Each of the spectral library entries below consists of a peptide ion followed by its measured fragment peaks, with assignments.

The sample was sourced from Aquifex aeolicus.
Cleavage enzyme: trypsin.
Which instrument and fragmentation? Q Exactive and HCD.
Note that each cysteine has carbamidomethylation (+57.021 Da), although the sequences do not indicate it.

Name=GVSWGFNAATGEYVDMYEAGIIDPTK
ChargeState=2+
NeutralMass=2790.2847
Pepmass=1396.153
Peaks
159.09 / 33 (imm(W));
199.11 / 7 (internal PT);
228.11 / 6;
244.13 / 8 (b3);
246.12 / 9 (internal SW-CO);
248.16 / 9 (y2);
262.12 / 5 (internal FN);
274.12 / 14 (internal SW);
319.14 / 7 (internal GFN);
327.20 / 7 (y3-H2O);
331.14 / 10 (internal SWG);
345.21 / 100 (y3);
390.18 / 11 (internal GFNA);
402.22 / 6;
412.20 / 8 (b4-H2O);
442.23 / 5 (y4-H2O);
459.24 / 5;
460.24 / 50 (y4);
461.24 / 7;
469.22 / 8 (b5-H2O);
487.23 / 6 (b5);
500.19 / 8;
505.22 / 6 (internal WGFN);
517.22 / 8;
573.33 / 35 (y5);
575.23 / 7;
576.26 / 9;
606.31 / 10 (a6);
616.29 / 12 (b6-H2O);
628.25 / 8;
634.30 / 6 (b6);
645.28 / 9;
646.27 / 9;
663.29 / 12;
686.41 / 10 (y6);
703.32 / 8;
713.31 / 7;
717.32 / 6;
730.33 / 8 (b7-H2O);
731.32 / 13 (b7-NH3);
743.43 / 42 (y7);
748.34 / 7 (b7);
774.35 / 8;
780.33 / 6;
784.34 / 6;
801.37 / 7 (b8-H2O);
802.36 / 15 (b8-NH3);
814.47 / 36 (y8);
819.38 / 14 (b8);
872.41 / 7 (y15++);
873.40 / 14 (b9-NH3);
890.42 / 7 (b9);
943.52 / 20 (y9);
1106.58 / 16 (y10);
1237.62 / 18 (y11);
1352.65 / 27 (y12);
1451.72 / 16 (y13);
1614.78 / 20 (y14);
1743.82 / 7 (y15);
1800.85 / 30 (y16);
1901.90 / 32 (y17);
1972.94 / 25 (y18);
2043.98 / 12 (y19);
2158.01 / 10 (y20)
Est. probability: 0.99